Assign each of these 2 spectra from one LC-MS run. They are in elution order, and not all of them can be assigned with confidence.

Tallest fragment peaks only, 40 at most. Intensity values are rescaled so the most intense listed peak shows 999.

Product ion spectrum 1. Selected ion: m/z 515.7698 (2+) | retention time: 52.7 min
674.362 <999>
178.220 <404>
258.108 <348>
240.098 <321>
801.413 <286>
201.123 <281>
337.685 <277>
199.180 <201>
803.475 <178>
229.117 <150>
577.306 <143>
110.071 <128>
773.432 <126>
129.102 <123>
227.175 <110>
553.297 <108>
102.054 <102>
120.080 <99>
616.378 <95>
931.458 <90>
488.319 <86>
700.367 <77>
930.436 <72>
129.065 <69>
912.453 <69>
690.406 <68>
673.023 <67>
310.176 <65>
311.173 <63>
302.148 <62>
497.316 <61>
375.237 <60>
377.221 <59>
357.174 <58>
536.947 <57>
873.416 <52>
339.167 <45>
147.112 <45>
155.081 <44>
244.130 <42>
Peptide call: EQVPGFTPR
Certainty: likely, 65%
Measured neutral mass: 1029.525 Da
Peak identities:
a1	102.054
imm(F)	120.080
internal PG	155.081
b2-H2O	240.098
b2	258.108
internal PGF	302.148
y6(2+)	337.685
b3-H2O	339.167
b3	357.174
y5	577.306
y6	674.362
y7	773.432

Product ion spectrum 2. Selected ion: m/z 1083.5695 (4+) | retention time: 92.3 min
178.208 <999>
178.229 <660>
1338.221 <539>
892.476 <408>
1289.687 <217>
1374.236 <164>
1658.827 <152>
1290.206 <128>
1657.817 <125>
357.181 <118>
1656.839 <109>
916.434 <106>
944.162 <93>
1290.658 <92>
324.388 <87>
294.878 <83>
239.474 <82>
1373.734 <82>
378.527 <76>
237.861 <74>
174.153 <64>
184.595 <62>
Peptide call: INELTGIK(gg)ESDTGLAPPALWDLAADKQTLQSEQPLQVAR
Certainty: toss-up, 60%
Measured neutral mass: 4330.249 Da
Peak identities:
b3	357.181
y24(3+)	892.476
y23(2+)	1289.687
y24(2+)	1338.221
y25(2+)	1373.734
y25(2+) 13C	1374.236
b15	1656.839

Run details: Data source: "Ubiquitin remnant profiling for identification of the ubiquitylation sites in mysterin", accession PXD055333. The sample was prepared from Homo sapiens. Sample conditions: strain: HEK293T; material: cells; genotype: mysterin wild type overexpression; extract: K-ε-GG ubiquitin remnant peptide enrichment. Digest: trypsin. Precursors were fragmented using HCD; instrument: Orbitrap Fusion Lumos.